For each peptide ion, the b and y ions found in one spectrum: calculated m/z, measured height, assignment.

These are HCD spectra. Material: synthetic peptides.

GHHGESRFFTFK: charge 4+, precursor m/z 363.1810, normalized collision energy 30
147.113 100 y1
166.577 51 b3 2+
195.088 76 b2
254.453 10 b7 3+
259.609 9 b5 2+
294.181 40 y2
303.476 12 b8 3+
332.147 17 b3
352.498 12 b9 3+
381.176 37 b7 2+
395.229 21 y3
419.212 10 y10 3+
454.710 63 b8 2+
466.753 59 y7 2+
528.244 50 b9 2+
531.274 11 y8 2+
559.785 16 y9 2+
578.768 24 b10 2+

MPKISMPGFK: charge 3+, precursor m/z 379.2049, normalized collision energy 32
147.113 26 y1
224.631 26 y4 2+
294.181 30 y2
351.203 28 y3
357.195 2 b3
448.255 100 y4
454.257 5 y8 2+
502.784 7 y9 2+
557.312 12 b5
579.296 5 y5
666.328 16 y6
688.352 1 b6
779.412 27 y7
907.507 9 y8

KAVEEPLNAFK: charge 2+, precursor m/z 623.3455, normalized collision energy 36
147.113 33 y1
200.139 23 b2
294.181 35 y2
299.208 18 b3
327.676 4 b6 2+
345.203 1 y6 2+
365.218 24 y3
384.219 1 b7 2+
428.250 8 b4
441.240 3 b8 2+
476.759 4 b9 2+
479.261 36 y4
557.293 26 b5
592.345 7 y5
689.398 100 y6
767.430 16 b7
818.441 23 y7
881.473 15 b8
947.483 38 y8
952.510 17 b9
1046.552 37 y9
1099.578 4 b10
1117.589 36 y10

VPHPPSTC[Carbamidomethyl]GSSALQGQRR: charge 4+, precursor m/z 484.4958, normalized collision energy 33
175.119 24 y1
197.128 4 b2
334.187 13 b3
379.225 7 y6 2+
414.744 7 y7 2+
431.240 3 b4
458.260 22 y8 2+
467.216 19 b9 2+
501.776 24 y9 2+
530.286 100 y10 2+
534.599 21 y15 3+
580.285 4 y16 3+
610.302 53 y11 2+
615.325 8 b6
660.826 13 y12 2+
704.341 7 y13 2+
716.373 4 b7
752.868 11 y14 2+
801.394 33 y15 2+

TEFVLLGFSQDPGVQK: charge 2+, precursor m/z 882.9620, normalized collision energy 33
147.113 6 y1
231.098 38 b2
275.171 9 y2
374.240 3 y3
378.166 51 b3
431.261 2 y4
477.234 26 b4
528.314 100 y5
590.318 12 b5
643.341 7 y6
703.403 2 b6
771.400 2 y7
858.432 12 y8
1005.500 8 y9
1062.521 35 y10
1175.605 12 y11
1288.690 7 y12

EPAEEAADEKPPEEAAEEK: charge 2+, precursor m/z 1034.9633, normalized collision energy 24
147.113 3 y1
276.155 9 y2
298.140 4 b3
405.198 7 y3
427.182 3 b4
476.235 8 y4
547.272 9 y5
556.225 7 b5
627.262 8 b6
676.315 7 y6
698.299 9 b7
757.354 7 y14 2+
813.326 23 b8
821.876 8 y15 2+
886.397 7 y16 2+
897.389 2 b17 2+
902.410 6 y8
921.916 15 y17 2+
942.369 13 b9
961.911 7 b18 2+
970.442 24 y18 2+
999.463 100 y9
1070.464 33 b10
1127.558 13 y10
1256.600 24 y11
1371.627 11 y12
1393.612 3 b13
1442.665 9 y13
1513.702 7 y14
1522.654 3 b14
1642.744 3 y15
1664.729 2 b16
1793.771 5 b17

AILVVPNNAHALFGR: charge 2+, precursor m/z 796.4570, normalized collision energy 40
175.119 5 y1
185.128 86 b2
232.140 5 y2
298.213 100 b3
379.209 7 y3
386.217 1 y7 2+
397.281 13 b4
443.238 1 y8 2+
492.293 7 y4
500.260 3 y9 2+
548.786 9 y10 2+
563.330 13 y5
598.320 1 y11 2+
700.389 11 y6
771.426 6 y7
885.469 5 y8
999.512 6 y9
1096.565 61 y10
1195.633 12 y11
1294.702 5 y12
1407.786 2 y13

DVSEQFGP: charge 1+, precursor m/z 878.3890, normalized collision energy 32
116.071 29 y1
173.092 51 y2
215.103 54 b2
302.135 40 b3
320.160 29 y3
431.177 26 b4
448.219 69 y4
559.236 100 b5
706.304 60 b6
763.326 23 b7

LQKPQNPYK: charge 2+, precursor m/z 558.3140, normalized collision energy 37
147.113 18 y1
242.150 26 b2
310.176 10 y2
373.695 3 y6 2+
407.229 36 y3
437.743 10 y7 2+
521.272 24 y4
649.330 6 y5
709.399 5 b6
746.383 100 y6
874.478 34 y7
969.515 1 b8
1002.537 1 y8

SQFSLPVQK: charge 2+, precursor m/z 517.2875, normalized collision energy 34
147.113 7 y1
216.098 72 b2
275.171 21 y2
292.692 1 y5 2+
363.166 7 b3
374.240 4 y3
450.198 1 b4
471.293 100 y4
584.377 14 y5
671.409 30 y6
818.477 57 y7

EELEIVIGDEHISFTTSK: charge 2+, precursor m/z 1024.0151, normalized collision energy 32
234.145 38 y2
259.092 81 b2
372.177 54 b3
436.240 37 y4
501.219 91 b4
614.303 52 b5
670.341 69 y6
1221.575 100 y11
1334.659 57 y12
1546.811 34 y14